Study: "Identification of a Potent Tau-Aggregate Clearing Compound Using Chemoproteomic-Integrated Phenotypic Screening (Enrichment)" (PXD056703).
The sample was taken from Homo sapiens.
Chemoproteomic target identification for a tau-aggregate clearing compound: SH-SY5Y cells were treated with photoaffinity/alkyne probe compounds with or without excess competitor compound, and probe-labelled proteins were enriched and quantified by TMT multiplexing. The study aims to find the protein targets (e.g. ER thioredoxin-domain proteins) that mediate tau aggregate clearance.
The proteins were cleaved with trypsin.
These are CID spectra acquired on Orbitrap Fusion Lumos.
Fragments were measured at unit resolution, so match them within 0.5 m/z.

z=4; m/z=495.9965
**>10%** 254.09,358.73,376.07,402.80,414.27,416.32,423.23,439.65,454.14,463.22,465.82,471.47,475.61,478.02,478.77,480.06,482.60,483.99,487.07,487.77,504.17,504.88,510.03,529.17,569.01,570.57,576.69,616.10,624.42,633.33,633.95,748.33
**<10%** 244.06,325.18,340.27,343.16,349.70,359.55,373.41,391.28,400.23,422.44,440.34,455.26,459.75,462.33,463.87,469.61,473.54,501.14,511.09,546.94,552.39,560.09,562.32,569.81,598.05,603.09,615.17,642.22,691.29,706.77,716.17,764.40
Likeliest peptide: RPAEDM[Oxidation]EEEQAFK[TMT6plex]R 0.99
Mods: oxidation on M6 and a TMT 6/10/11-plex tag on K13
Elemental formula: C80[13C]4H134N23[15N]O29S
Theoretical neutral mass: 1979.9574 Da
Precursor mass error: -0.2 ppm
Explained intensity: 39%
From protein: Heterogeneous nuclear ribonucleoprotein K (HNRNPK, P61978)
Taxon: Homo sapiens
Neutral mass: 1979.957 Da
Ion assignments:
439.65: y5^2+
633.33: y8^2+ +EEE
706.77: y9^2+ +M[Oxidation]
764.40: y10^2+ +D
510.03: y10^3+
576.69: y12^3+ +AE
254.09: b2 +RP
325.18: b3 +A
454.14: b4 +E
716.17: b6 +DM[Oxidation]
358.73: b6^2+
423.23: b7^2+ +E
487.77: b8^2+ +E
552.39: b9^2+ +E
616.10: b10^2+ +Q
624.42: y8-H2O^2+
414.27: b7-H2O^2+
478.77: b8-H2O^2+
569.01: y7^2+ or b5
603.09: b13^3+ or y13-H2O^3+
455.26: b4 iso1